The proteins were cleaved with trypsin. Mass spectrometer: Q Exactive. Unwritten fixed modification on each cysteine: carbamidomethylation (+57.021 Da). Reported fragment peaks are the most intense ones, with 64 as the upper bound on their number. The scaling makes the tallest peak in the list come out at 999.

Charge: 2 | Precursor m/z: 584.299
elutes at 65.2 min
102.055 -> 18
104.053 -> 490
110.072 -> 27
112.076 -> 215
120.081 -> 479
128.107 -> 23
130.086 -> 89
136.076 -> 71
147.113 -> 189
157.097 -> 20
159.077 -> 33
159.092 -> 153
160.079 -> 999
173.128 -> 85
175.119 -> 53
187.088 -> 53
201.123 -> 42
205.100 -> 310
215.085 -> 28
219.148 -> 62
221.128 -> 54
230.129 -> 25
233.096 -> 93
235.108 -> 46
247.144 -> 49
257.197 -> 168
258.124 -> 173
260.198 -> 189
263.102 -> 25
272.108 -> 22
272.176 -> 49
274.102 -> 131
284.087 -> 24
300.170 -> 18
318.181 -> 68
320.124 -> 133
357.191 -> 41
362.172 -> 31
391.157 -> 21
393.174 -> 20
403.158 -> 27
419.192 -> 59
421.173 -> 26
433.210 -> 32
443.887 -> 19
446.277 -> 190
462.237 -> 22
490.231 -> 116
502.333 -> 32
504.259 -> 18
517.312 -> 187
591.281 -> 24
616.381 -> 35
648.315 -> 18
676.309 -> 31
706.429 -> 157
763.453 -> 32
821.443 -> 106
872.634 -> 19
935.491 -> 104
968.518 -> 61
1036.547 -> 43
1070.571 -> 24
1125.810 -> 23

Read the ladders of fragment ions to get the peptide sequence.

The neutral mass of the precursor (m/z 584.299, 2+) is 1166.583 Da.

With water plus a proton (19.018) as the starting point, the y ladder from the C-terminus reads:
y1 147.113: +128.095 = K
y2 260.198: +113.085 = L/I
y3 446.277: +186.079 = W
y4 517.312: +71.035 = A
y5 616.381: +99.069 = V
y6 763.453: +147.072 = F
y8 935.491: +172.038 = a gap consistent with D + G
y9 1036.547: +101.056 = T
Going from the last y ion to the whole peptide (MH+): 131.04 = M

What the steps support is MT(172.038 Da)FVAWLK; they leave the rest open. Leu and Ile weigh the same, so both are written L.

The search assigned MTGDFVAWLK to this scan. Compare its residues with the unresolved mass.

GD weighs 172.048, for the gap of 172.038.
Calculated mass 1166.579 Da; observed 1166.583 Da.

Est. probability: 99%
Peak assignments: y1 147.11; y2 260.20; y3 446.28; y4 517.31; y5 616.38; y6 763.45; y8 935.49; y9 1036.55; b2 233.10; y1-NH3 130.09; b2-H2O 215.09; b3-H2O 272.11; a2 205.10; internal TG 159.08; internal FV-CO 219.15; internal AW-CO 230.13; internal DF-CO 235.11; internal FV 247.14; internal AW 258.12; internal DF 263.10; internal WL-CO 272.18; internal TGD 274.10; internal WL 300.17; internal FVA 318.18; internal GDF 320.12; internal VAW 357.19; internal DFV 362.17; internal GDFV 419.19; internal TGDF 421.17; internal DFVA 433.21; internal FVAW 504.26; imm(M) 104.05; imm(F) 120.08; imm(W) 159.09